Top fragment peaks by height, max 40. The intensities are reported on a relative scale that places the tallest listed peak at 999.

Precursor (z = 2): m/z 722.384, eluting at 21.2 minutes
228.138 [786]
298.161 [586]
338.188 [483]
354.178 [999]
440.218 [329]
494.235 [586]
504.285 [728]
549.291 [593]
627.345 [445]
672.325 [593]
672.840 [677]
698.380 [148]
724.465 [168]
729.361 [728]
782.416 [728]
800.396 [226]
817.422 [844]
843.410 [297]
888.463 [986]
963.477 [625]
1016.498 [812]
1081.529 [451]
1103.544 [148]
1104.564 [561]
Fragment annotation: y4 at 504.285; y8 at 817.422; y9 at 888.463; y10 at 1016.498; y11 at 1103.544; y14++ at 672.840; b3 at 228.138; b7 at 627.345; b8 at 698.380; y7-NH3 at 729.361; y8-NH3 at 800.396
Potential peptides:
1. VGALSQAAAGNSELR [near certain]
PTMs: none; Cleavages seen: 8 of 14; Observed mass: 1442.753 Da; Order taken from the database: G2-A3, A9-N11, S12-R15

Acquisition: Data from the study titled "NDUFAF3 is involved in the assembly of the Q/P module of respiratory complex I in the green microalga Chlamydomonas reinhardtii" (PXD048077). This sample is of Chlamydomonas reinhardtii origin. The sample was digested using trypsin. These spectra were measured on Q Exactive.